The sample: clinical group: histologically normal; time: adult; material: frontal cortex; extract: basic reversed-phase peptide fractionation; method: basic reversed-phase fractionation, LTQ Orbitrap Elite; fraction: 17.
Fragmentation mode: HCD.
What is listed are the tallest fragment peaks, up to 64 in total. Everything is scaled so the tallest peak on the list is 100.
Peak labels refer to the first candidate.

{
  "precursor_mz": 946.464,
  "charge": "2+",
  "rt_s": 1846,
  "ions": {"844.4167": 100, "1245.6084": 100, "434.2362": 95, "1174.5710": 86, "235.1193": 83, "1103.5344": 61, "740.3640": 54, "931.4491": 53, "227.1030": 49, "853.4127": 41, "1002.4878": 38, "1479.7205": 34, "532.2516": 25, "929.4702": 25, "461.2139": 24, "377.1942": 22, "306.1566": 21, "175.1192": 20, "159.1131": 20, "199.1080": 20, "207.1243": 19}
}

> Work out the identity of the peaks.
175.1192 -> y1; 434.2362 -> y4; 844.4167 -> y8; 931.4491 -> y9; 1002.4878 -> y10; 1103.5344 -> y11; 1174.5710 -> y12; 1245.6084 -> y13; 1479.7205 -> y15; 740.3640 -> y15++; 853.4127 -> y17++; 159.1131 -> a2; 199.1080 -> int PT; 207.1243 -> int PH-CO; 227.1030 -> int PE; 235.1193 -> int PH; 306.1566 -> int PHA; 377.1942 -> int PHAA; 461.2139 -> int PEPH; 532.2516 -> int PEPHA

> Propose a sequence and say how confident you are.
1. SVPEPHAATASPPTDGTTR (firm)